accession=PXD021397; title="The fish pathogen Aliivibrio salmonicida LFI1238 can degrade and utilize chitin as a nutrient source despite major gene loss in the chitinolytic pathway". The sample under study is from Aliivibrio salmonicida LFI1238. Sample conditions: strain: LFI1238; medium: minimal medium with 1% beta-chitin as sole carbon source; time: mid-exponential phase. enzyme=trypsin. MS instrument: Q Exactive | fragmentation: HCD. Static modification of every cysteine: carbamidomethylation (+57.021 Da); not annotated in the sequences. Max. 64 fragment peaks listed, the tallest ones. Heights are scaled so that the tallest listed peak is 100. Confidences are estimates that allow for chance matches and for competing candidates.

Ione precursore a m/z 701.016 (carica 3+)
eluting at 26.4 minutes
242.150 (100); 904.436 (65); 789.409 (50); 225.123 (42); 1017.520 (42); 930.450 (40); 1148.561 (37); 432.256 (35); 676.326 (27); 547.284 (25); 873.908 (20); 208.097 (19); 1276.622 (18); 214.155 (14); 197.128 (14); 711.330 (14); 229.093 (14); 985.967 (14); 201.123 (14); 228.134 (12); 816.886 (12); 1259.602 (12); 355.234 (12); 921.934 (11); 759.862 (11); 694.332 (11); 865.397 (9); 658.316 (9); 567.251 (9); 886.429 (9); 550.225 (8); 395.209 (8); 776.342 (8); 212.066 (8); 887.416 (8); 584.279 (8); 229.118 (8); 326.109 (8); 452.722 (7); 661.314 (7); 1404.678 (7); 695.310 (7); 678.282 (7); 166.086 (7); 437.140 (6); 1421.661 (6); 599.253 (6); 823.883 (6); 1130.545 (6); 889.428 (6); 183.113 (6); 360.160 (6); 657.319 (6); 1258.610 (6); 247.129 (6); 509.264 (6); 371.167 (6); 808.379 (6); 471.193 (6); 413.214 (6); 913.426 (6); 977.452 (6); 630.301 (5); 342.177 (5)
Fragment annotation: y3 432.256, y4 547.284, y5 676.326, y6 789.409, y6++ 395.209, y7 904.436, y7++ 452.722, y8 1017.520, y8++ 509.264, y9 1148.561, y10 1276.622, y11 1404.678, y12++ 759.862, y13++ 816.886, y14++ 873.908, y15++ 930.450, b2 242.150, b3 355.234, y5-H2O 658.316, y7-H2O 886.429, y7-NH3 887.416, y9-H2O 1130.545, y10-H2O 1258.610, y10-NH3 1259.602, y10-NH3++ 630.301, y11-NH3++ 694.332, y14-NH3++ 865.397, y15-NH3++ 921.934, y16-NH3++ 985.967, b2-NH3 225.123, a2 214.155, internal-ID-CO 201.123, internal-LN 228.134, internal-NN 229.093, internal-ID 229.118, internal-LNN 342.177, internal-MID 360.160, internal-NQQ 371.167, internal-NNNQ 471.193
Top hit: IQLNNNQQMIDLEDREK
Confidence: secure
Modifications: none
Formula: C86H145N27O32S
Bond coverage: 13 of 16
Neutral mass: 2100.026 Da
Residues the ladder does not order: I1-Q2, R15-K17